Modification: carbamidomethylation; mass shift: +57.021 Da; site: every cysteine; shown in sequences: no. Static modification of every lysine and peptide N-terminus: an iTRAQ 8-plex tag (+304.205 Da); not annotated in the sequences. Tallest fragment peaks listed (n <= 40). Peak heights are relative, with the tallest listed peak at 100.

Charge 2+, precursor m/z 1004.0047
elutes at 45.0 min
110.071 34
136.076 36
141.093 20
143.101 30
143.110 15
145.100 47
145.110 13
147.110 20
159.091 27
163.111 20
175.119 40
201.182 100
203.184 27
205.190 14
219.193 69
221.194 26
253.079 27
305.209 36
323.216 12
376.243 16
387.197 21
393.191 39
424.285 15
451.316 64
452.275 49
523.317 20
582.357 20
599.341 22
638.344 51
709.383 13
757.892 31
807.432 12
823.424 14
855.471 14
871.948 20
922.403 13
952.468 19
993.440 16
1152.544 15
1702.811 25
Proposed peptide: FADANEAESWMK
How sure: 0.99
Also possible: none close
Elemental formula: C75[13C]14H135N21[15N]2O27S; Calculated monoisotopic mass: 2006.0029 Da; Error: -4.0 ppm; Intensity explained: 29%; Cleavages seen: 9 of 11; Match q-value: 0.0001; Protein's organism: Penaeus vannamei; Neutral mass: 2005.995 Da
Assigned peaks:
159.091: imm W
424.285: a1
451.316: y1
452.275: b1
523.317: b2
582.357: y2
638.344: b3
709.383: b4
823.424: b5
855.471: y4
952.468: b6
1152.544: b8

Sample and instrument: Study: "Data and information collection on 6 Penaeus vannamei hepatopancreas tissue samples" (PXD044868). Source species: Penaeus vannamei. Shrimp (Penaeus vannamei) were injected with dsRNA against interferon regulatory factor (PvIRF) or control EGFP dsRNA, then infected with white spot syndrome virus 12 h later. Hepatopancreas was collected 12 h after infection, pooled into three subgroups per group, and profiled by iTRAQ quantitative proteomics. Sample details: material: hepatopancreas; treatment: white spot syndrome virus infection; time: 12 h post infection. The proteins underwent trypsin digestion. Instrument: Q Exactive HF.